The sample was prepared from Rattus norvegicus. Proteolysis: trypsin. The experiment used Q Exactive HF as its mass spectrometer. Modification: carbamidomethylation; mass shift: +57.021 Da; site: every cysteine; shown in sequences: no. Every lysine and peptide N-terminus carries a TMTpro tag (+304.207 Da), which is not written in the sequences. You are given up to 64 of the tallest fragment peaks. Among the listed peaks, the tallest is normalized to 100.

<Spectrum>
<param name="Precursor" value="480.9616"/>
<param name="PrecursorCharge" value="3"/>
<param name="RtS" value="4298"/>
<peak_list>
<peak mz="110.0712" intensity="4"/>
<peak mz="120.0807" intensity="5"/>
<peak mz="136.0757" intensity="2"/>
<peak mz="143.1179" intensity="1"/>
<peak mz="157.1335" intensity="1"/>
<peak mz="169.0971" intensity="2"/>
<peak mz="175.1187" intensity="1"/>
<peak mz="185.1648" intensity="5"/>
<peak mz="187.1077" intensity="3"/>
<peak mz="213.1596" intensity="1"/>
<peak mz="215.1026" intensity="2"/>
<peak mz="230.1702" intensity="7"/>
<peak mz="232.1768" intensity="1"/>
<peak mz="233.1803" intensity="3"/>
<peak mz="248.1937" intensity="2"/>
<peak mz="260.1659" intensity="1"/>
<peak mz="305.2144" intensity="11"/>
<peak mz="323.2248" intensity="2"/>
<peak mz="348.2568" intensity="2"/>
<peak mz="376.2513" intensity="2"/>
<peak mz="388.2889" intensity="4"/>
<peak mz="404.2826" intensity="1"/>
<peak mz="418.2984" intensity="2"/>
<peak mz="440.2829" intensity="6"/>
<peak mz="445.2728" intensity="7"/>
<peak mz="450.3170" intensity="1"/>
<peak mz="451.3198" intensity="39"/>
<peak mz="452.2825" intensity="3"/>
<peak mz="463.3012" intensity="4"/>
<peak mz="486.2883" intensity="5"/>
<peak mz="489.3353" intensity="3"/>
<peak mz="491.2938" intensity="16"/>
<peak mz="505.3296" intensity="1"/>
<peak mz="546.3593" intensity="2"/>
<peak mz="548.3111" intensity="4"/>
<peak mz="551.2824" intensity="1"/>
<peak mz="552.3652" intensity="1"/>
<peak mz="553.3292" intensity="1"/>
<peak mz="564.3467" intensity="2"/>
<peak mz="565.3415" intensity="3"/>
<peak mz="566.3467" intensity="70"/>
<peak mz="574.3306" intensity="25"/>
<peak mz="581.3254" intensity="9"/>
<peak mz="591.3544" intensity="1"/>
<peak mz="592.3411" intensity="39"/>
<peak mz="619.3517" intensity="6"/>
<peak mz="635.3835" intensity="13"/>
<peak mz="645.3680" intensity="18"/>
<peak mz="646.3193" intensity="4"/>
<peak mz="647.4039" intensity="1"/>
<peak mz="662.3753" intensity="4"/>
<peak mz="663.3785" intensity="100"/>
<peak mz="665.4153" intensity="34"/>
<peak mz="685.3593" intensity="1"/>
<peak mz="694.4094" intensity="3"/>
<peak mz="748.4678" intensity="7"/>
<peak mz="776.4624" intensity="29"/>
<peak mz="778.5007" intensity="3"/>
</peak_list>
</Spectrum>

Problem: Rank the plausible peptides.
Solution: WTAIVDK (99%)

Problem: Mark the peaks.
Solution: [(185.1648, "IV-CO internal"), (187.1077, "VD-CO internal"), (213.1596, "IV internal"), (215.1026, "VD internal"), (305.2144, "cleaved tag"), (451.3198, "y1"), (463.3012, "a1"), (491.2938, "b1"), (564.3467, "a2"), (566.3467, "y2"), (574.3306, "b2-H2O"), (592.3411, "b2"), (635.3835, "a3"), (645.3680, "b3-H2O"), (647.4039, "y3-H2O"), (663.3785, "b3"), (665.4153, "y3"), (748.4678, "a4"), (776.4624, "b4"), (778.5007, "y4")]

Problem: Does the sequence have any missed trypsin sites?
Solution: There are none.

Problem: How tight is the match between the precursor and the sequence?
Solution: The mass error is -0.3 ppm, as the calculated m/z is 480.9617.